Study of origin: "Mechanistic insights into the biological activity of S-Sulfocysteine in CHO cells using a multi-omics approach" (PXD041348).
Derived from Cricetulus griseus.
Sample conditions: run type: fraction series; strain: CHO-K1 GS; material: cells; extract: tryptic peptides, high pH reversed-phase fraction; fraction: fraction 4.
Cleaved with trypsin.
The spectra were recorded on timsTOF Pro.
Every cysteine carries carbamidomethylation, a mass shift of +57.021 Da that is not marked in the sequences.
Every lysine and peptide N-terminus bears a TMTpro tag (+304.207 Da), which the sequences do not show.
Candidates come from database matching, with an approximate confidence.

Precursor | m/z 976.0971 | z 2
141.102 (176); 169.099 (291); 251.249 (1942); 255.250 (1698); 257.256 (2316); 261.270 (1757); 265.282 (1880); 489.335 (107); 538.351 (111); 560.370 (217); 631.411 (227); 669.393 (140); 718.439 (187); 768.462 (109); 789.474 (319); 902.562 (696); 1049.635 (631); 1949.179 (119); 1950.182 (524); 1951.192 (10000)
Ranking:
1. ALAASALPALVMSK: 0.90
PTMs: only the fixed ones; Molecular formula: C76[13C]14H157N17[15N]4O23S; Calculated mass: 1950.1833 Da; Precursor error: -1.9 ppm; Intensity explained: 54%; Cleavages seen: 9 of 13; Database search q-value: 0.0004; Neutral mass: 1950.180 Da; Residues the ladder does not order: A1-L2, P8-L10, S13-K14
Identified fragments:
489.335	b2
538.351	y2
560.370	b3
631.411	b4
669.393	y3
718.439	b5
768.462	y4
789.474	b6
902.562	b7
1049.635	y7
1951.192	prec